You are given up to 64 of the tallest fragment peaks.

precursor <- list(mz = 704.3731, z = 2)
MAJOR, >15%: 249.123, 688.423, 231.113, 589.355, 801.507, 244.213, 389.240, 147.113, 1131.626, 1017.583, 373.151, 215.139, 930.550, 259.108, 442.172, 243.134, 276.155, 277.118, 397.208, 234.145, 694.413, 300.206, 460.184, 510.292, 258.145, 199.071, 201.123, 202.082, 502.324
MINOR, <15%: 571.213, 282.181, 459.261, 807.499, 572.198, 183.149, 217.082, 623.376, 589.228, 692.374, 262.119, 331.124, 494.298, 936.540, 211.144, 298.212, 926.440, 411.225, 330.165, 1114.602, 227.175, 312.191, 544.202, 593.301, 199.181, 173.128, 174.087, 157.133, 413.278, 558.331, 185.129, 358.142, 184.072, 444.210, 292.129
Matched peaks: y1 (147.113), y2 (276.155), y3 (389.240), y4 (502.324), y5 (589.355), y6 (688.423), y7 (801.507), y8 (930.550), y9 (1017.583), y10 (1131.626), b2 (277.118), y2-H2O (258.145), y10-NH3 (1114.602), b2-H2O (259.108), b3-H2O (373.151), b4-H2O (460.184), b5-H2O (589.228), a2 (249.123), int(SI-CO) (173.128), int(NS-CO) (174.087), int(NS-H2O) (184.072), int(SE-H2O) (199.071), int(IL-CO) (199.181), int(SI) (201.123), int(NS) (202.082), int(EI-CO) (215.139), int(SE) (217.082), int(IL) (227.175), int(EI) (243.134), int(FN) (262.119), int(SEI) (330.165), int(NSE) (331.124), int(IVSI) (413.278), int(NSEI) (444.210)
Rank 1: EFNSEIVSILEK [firm, 99%]
Mods: none
Calculated mass: 1406.7293 Da
Error: +1.7 ppm
Cleavages seen: 10 of 11
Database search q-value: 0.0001
Protein's organism: Entamoeba histolytica
Order taken from the database: E1-F2

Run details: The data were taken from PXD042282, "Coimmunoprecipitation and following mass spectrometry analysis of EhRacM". Species of origin: Entamoeba histolytica HM-1:IMSS. Sample conditions: strain: HM-1:IMSS; material: trophozoites; genotype: empty vector (pEhEx-HA mock); treatment: DSP crosslinking; medium: BIS medium; extract: anti-HA co-immunoprecipitation eluate. Proteins were digested with trypsin. Note that the instrument was Orbitrap Fusion Lumos.